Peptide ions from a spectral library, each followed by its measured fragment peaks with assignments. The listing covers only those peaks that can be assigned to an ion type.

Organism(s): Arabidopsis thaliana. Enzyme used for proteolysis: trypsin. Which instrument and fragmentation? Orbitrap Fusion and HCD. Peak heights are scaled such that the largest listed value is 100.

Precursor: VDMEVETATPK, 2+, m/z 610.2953
104.052 (45) immonium M | 129.102 (14) y1-H2O | 147.112 (11) y1 | 187.106 (22) a2
215.103 (43) b2 | 233.094 (21) int(ME-CO) | 244.165 (63) y2 | 261.091 (53) int(ME)
345.211 (21) y3 | 346.143 (17) b3 | 475.183 (23) b4 | 517.299 (29) y5
646.341 (60) y6 | 745.411 (100) y7 | 874.449 (68) y8 | 1005.495 (41) y9
1120.519 (51) y10
Estimated confidence: 99%

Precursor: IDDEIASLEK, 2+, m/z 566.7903
84.045 (6) immonium E-H2O | 86.097 (100) immonium L/I | 129.103 (10) y1-H2O | 147.114 (11) y1
157.135 (9) int(IA-CO) | 185.130 (6) int(IA) | 201.126 (17) a2 | 229.119 (11) b2
389.241 (7) y3 | 473.192 (7) b4 | 476.276 (8) y4 | 547.319 (24) y5
660.402 (11) y6 | 904.478 (30) y8 | 1019.507 (37) y9
Estimated confidence: 99%